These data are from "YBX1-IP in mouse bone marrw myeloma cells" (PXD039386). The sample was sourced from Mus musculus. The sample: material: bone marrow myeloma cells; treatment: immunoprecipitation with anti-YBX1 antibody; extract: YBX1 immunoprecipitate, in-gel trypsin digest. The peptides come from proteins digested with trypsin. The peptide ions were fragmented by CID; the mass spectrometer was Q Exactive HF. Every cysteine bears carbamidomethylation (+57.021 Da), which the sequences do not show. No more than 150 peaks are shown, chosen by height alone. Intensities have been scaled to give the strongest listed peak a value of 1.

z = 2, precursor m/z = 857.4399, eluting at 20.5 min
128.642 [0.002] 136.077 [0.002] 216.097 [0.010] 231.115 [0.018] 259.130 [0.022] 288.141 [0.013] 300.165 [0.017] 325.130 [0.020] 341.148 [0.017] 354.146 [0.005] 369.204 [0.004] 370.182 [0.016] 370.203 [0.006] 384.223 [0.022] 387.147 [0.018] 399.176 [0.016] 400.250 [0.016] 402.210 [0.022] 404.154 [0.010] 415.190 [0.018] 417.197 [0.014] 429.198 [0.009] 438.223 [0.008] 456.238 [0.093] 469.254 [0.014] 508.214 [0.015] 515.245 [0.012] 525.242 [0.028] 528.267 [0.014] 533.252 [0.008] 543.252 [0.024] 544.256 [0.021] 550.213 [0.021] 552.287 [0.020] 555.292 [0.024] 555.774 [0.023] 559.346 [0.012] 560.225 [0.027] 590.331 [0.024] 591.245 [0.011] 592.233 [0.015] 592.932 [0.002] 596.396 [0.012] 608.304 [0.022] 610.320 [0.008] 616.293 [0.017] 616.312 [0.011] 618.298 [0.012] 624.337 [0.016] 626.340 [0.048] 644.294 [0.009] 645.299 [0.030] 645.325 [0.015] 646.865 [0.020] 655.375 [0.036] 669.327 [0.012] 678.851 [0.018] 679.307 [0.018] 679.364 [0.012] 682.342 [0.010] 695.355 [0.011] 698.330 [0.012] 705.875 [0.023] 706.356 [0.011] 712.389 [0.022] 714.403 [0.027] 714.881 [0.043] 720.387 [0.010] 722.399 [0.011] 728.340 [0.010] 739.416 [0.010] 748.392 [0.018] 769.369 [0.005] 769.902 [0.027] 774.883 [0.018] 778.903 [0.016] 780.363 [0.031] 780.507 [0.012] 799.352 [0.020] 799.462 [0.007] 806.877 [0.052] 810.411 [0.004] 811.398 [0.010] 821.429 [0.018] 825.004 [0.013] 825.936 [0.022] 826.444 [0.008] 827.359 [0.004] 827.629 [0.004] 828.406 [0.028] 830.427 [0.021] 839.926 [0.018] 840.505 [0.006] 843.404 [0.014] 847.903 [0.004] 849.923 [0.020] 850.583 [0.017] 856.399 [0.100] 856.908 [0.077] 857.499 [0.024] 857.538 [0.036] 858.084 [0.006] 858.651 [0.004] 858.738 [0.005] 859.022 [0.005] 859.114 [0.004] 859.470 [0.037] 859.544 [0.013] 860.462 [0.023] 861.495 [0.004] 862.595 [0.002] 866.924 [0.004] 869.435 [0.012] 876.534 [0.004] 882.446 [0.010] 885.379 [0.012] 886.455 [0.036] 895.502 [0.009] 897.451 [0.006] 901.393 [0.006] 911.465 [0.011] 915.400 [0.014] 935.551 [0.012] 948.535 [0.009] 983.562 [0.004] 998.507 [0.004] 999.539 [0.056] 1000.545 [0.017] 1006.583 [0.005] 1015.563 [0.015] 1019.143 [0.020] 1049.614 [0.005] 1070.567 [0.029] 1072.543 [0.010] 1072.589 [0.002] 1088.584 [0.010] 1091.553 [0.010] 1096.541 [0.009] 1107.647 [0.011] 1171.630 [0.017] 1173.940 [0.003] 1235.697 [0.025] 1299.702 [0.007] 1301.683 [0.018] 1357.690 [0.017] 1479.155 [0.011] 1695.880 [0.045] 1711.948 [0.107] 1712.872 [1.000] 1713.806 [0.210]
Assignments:
y3 +HGR	369.204
y4 +S	456.238
y5 +V	555.292
y6 +A	626.340
y7 +L	739.416
y8 +M[Oxidation]	886.455
y9 +L	999.539
y10 +A	1070.567
y11 +T	1171.630
y12 +Q	1299.702
y13 2+ +G	678.851
b5	415.190
b6 +Q	543.252
b7 +T	644.294
b9 +AL	828.406
y4-H2O	438.223
y7-NH3	722.399
y8-NH3	869.435
y14-NH3 2+	705.875
y15-NH3 2+	769.902
b4-NH3	341.148
b6-H2O	525.242
b9-H2O	810.411
b9-NH3	811.398
y9 iso1	1000.545
Peptide call: ASQAGQTALM[Oxidation]LAVSHGR - 0.99
Intensity explained: 15%
Bond coverage: 11 of 16
Order not fixed by the main ion series: A1-A4, H15-R17